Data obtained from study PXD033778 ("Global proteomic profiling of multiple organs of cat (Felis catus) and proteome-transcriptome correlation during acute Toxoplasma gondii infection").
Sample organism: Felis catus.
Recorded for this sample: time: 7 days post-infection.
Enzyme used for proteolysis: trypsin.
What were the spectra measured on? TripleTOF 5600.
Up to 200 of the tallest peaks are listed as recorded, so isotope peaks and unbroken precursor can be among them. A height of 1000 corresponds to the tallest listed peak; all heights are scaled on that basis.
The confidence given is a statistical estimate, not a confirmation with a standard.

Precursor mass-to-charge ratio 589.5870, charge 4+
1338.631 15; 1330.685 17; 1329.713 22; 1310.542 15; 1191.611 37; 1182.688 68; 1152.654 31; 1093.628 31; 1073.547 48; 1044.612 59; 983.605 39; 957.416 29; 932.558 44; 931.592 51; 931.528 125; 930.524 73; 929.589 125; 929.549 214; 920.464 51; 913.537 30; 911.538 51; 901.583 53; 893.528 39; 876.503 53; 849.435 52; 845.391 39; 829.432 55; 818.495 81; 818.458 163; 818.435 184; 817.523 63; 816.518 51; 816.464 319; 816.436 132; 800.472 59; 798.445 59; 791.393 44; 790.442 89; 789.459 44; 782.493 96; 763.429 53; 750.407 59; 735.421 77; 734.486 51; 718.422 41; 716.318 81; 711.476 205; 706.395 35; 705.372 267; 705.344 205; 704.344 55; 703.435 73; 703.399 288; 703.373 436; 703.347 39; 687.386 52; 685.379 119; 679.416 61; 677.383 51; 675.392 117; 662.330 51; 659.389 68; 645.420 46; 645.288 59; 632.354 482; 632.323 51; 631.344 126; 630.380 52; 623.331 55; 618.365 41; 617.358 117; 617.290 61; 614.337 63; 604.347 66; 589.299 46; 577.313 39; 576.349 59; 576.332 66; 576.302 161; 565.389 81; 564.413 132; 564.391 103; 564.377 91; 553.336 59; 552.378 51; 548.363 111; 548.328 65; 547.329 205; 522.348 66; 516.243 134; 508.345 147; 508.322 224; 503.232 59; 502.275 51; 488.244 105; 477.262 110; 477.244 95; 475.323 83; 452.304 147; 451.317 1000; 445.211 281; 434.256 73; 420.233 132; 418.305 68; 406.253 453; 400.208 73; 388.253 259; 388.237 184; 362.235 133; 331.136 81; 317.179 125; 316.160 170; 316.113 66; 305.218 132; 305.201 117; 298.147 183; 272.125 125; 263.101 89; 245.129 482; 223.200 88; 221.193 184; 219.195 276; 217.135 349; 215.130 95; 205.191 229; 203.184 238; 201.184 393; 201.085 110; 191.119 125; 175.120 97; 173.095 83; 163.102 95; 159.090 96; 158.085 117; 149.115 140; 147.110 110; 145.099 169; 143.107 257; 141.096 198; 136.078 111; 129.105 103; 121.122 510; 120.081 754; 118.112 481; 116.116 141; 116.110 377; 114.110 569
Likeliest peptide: (itraq8)-TPEALLPFAEAEAFLK(itraq8)
Est. probability: 99%
PTMs: an iTRAQ 8-plex tag on the N-terminus and an iTRAQ 8-plex tag on K16
Chemical formula: C97[13C]14H175N23[15N]2O30
Bond coverage: 12 of 15
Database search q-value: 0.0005
Source protein: MAP7 domain containing 1 (MAP7D1, A0ABI7YBN2)
Precursor neutral mass: 2354.319 Da
Order not shown by the fragments: P2-E3, A9-A11
Ions assigned:
114.110 → reporter
116.110 → reporter
116.116 → reporter
118.112 → reporter
121.122 → reporter
406.253 → b1+
451.317 → y1+
475.323 → a2+
516.243 → PFAEA internal
564.391 → y2+
604.347 → a3+
614.337 → b3-H2O+
632.354 → b3+
675.392 → a4+
685.379 → b4-H2O+
703.399 → b4+
705.372 → y10-NH3++
711.476 → y3+
782.493 → y4+
798.445 → b5-H2O+
816.464 → b5+
818.458 → y12-NH3++
893.528 → y5-H2O+
911.538 → y5+
929.549 → b6+
1093.628 → y7-H2O+
1182.688 → y8+
1329.713 → y9+